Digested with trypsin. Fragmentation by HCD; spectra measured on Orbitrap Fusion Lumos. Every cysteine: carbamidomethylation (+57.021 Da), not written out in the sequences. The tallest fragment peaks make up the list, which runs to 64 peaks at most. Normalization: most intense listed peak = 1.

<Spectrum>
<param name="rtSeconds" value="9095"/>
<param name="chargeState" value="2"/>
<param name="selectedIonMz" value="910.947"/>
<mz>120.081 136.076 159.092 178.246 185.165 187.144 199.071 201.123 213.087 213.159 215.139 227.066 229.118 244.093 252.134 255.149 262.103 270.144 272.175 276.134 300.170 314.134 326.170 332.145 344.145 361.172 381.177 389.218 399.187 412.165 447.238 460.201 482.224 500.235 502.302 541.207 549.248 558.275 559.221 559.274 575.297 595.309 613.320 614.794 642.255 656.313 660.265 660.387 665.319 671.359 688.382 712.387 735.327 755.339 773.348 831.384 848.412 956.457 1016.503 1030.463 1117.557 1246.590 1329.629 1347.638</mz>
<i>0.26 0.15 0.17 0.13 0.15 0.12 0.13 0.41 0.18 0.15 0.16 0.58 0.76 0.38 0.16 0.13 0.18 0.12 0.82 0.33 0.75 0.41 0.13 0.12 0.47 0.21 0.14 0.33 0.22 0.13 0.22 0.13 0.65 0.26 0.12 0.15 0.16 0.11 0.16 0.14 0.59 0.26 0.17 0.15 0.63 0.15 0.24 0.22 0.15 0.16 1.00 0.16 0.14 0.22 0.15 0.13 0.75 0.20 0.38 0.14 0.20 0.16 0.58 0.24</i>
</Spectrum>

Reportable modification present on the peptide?
No, nothing to report.

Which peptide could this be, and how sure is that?
WIFQICPATETIVEN (confidence 0.99)

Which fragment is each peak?
| m/z | ion |
|---|---|
| 120.081 | imm. F |
| 159.092 | imm. W |
| 185.165 | int. IV-CO |
| 187.144 | int. TI-CO |
| 201.123 | int. VE-CO |
| 213.159 | int. IV |
| 215.139 | int. TI |
| 229.118 | int. VE |
| 244.093 | y2-H2O |
| 252.134 | int. PAT-H2O |
| 262.103 | y2 |
| 270.144 | int. PAT |
| 272.175 | a2 |
| 276.134 | int. FQ |
| 300.170 | b2 |
| 314.134 | int. TET-H2O |
| 332.145 | int. TET |
| 344.145 | y3-NH3 |
| 361.172 | y3 |
| 389.218 | int. IFQ |
| 399.187 | int. PATE |
| 447.238 | b3 |
| 500.235 | int. PATET |
| 502.302 | int. IFQI |
| 549.248 | int. FQIC |
| 558.275 | b4-NH3 |
| 575.297 | b4 |
| 613.320 | int. PATETI |
| 660.387 | a5 |
| 671.359 | b5-NH3 |
| 688.382 | b5 |
| 831.384 | b6-NH3 |
| 848.412 | b6 |
| 956.457 | y9-NH3 |
| 1016.503 | b8 |
| 1117.557 | b9 |
| 1246.590 | b10 |
| 1329.629 | b11-H2O |
| 1347.638 | b11 |